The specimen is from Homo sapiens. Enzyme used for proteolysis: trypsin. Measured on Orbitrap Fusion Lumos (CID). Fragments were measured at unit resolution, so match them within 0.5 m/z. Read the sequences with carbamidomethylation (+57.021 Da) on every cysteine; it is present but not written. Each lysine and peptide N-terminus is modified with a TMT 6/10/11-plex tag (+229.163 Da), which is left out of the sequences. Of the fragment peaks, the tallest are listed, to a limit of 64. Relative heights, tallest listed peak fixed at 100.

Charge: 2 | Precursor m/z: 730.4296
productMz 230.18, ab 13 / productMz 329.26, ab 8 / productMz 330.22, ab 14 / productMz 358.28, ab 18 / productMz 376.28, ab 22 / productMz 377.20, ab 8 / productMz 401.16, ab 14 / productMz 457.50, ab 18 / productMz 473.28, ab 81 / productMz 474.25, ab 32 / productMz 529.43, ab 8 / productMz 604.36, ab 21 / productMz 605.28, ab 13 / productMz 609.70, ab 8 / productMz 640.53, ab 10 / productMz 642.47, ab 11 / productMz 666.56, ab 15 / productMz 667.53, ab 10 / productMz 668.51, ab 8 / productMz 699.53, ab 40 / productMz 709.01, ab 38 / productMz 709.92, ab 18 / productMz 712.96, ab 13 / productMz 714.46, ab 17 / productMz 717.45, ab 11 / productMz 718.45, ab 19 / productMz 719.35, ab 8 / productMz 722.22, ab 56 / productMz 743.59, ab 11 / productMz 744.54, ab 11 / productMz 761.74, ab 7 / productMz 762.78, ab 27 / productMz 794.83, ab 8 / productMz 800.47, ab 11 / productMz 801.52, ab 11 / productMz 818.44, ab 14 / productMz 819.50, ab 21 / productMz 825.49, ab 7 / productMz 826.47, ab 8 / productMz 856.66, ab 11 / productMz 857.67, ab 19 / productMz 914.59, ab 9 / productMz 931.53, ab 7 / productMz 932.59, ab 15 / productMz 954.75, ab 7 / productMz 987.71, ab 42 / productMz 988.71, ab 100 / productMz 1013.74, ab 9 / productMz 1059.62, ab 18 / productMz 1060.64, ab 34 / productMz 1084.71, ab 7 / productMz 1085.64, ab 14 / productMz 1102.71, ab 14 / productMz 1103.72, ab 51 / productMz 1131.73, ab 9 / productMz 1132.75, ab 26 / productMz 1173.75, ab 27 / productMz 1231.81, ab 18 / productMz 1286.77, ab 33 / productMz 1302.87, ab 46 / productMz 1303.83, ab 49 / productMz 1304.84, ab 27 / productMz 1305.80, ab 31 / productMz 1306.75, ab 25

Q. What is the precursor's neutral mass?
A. Neutral mass: 1458.845 Da; formula: (m/z − 1.00728) × 2.

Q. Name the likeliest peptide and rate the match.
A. QDMLTLQIIR, 99%

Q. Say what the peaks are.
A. {"330.22": "a1", "358.28": "b1", "401.16": "y3", "473.28": "b2", "474.25": "b2 M+1", "529.43": "y4", "604.36": "b3", "642.47": "y5", "699.53": "b4-H2O", "717.45": "b4", "743.59": "y6", "800.47": "b5-H2O", "818.44": "b5", "856.66": "y7", "914.59": "b6-NH3", "931.53": "b6", "987.71": "y8", "1059.62": "b7", "1084.71": "y9-H2O", "1085.64": "y9-NH3", "1102.71": "y9"}

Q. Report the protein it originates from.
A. Phosphatidylinositol 4,5-bisphosphate 3-kinase catalytic subunit alpha isoform (PIK3CA, P42336), residues 809 to 818.